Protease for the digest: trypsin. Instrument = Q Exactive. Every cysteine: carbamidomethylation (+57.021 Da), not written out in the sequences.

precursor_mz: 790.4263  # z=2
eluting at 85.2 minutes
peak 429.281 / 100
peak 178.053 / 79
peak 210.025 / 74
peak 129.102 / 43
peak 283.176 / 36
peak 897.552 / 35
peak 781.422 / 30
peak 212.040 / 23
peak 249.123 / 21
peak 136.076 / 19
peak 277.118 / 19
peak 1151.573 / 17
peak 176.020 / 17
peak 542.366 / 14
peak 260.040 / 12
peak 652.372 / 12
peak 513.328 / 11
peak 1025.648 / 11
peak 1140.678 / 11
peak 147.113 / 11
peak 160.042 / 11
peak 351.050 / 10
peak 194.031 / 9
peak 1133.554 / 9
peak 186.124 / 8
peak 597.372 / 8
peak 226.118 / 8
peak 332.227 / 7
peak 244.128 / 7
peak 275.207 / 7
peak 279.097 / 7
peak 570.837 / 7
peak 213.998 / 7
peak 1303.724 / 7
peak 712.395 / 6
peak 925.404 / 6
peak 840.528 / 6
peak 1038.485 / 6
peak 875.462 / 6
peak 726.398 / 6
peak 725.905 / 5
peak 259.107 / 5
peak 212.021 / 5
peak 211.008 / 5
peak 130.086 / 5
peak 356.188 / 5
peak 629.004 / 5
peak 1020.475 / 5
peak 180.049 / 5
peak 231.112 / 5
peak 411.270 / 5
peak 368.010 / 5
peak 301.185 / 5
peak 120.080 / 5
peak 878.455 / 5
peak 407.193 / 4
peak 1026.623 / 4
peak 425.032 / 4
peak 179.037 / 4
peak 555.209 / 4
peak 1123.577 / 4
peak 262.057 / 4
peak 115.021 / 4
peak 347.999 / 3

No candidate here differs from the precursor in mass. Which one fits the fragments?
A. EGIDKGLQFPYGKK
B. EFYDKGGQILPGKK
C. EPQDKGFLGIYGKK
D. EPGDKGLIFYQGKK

B
Count of matched b and y ions: 4 for A, 19 for B, 4 for C and 4 for D.

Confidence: 0.99
Fragment annotation:
429.281 y4
129.102 y1-18
283.176 int PGK
897.552 y9
781.422 p-18^2
249.123 a2
136.076 immonium Y
277.118 b2
1151.573 b10
542.366 y5
652.372 y12^2
513.328 y10^2
1025.648 y10
1140.678 y11
147.113 y1
1133.554 b10-18
186.124 int KG
332.227 y3
244.128 int DK
275.207 y2
279.097 int YD
570.837 y11^2
1303.724 y12
925.404 b8
840.528 y8
1038.485 b9
725.905 y13^2
259.107 b2-18
130.086 y1-17
1020.475 b9-18
411.270 y4-18
120.080 immonium F
407.193 int YDK
555.209 b4
1123.577 a10